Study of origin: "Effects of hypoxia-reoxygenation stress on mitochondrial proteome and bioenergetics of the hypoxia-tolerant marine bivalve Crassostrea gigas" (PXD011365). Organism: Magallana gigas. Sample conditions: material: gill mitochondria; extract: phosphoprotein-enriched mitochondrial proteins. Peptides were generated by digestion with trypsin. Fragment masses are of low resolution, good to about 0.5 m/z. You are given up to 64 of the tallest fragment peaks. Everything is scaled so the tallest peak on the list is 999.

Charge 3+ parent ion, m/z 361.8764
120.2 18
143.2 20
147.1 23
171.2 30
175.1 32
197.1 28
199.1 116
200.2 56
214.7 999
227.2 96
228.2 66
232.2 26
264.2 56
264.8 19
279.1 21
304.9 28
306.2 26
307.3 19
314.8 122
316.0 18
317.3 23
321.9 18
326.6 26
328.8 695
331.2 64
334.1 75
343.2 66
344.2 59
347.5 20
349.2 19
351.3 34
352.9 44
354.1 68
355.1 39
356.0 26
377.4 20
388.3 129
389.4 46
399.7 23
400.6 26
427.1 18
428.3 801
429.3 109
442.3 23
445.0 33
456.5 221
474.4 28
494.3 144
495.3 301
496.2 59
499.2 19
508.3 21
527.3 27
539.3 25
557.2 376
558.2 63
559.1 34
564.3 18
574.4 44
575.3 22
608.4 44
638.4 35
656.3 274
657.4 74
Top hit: TGAIVDVPVGR
Conf.: 99%
PTMs: none | Precursor mass error: -1.0 ppm | Matched intensity: 61% | Backbone bonds with an ion: 7 of 10 | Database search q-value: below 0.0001 | Neutral mass: 1082.607 Da | Stretches of unproven order: T1-I4
Fragment assignments: y4(2+) 214.7, y4 428.3, b7(2+) 328.8, b6 557.2, b7 656.3, y4 M+1 429.3, b7 M+1 657.4, b4 343.2, y3 331.2, b6 M+1 558.2, y5(2+) 264.2, b7-H2O 638.4, y1 175.1, y5 527.3, y2 232.2, b6-H2O 539.3, b5 442.3